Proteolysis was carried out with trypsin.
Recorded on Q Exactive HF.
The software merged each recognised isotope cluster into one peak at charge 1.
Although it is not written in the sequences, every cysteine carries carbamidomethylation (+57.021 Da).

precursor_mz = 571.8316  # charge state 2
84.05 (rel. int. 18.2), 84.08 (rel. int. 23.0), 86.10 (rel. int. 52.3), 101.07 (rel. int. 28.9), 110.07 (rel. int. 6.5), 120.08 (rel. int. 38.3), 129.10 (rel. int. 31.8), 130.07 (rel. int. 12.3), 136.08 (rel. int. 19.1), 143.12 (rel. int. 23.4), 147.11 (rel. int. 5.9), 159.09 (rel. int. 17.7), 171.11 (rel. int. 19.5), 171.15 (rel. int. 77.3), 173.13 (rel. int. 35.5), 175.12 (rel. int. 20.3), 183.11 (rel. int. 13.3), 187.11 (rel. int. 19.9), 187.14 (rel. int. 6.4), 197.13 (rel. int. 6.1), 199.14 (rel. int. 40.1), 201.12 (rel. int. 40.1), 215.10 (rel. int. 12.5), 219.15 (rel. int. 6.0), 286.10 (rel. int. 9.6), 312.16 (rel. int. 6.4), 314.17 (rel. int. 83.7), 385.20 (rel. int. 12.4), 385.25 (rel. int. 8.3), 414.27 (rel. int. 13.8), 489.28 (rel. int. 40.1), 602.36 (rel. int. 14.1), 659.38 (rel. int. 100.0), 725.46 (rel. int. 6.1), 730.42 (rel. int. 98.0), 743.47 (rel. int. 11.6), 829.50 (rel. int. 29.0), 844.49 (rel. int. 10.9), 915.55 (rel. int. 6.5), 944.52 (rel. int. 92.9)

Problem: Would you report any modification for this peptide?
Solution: None to report.

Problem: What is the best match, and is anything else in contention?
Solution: VVDVAGLGSIGR, confident, 99%

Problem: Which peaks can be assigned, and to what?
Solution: 86.10 -> Imm-L/I, 143.12 -> internal-VA-28, 171.11 -> internal-VA, 171.15 -> a2, 173.13 -> internal-SI-28, 175.12 -> y1, 183.11 -> internal-SI-18, 187.11 -> internal-VD-28, 199.14 -> b2, 201.12 -> internal-SI, 215.10 -> internal-VD, 314.17 -> b3, 489.28 -> y5, 602.36 -> y6, 659.38 -> y7, 730.42 -> y8, 829.50 -> y9, 944.52 -> y10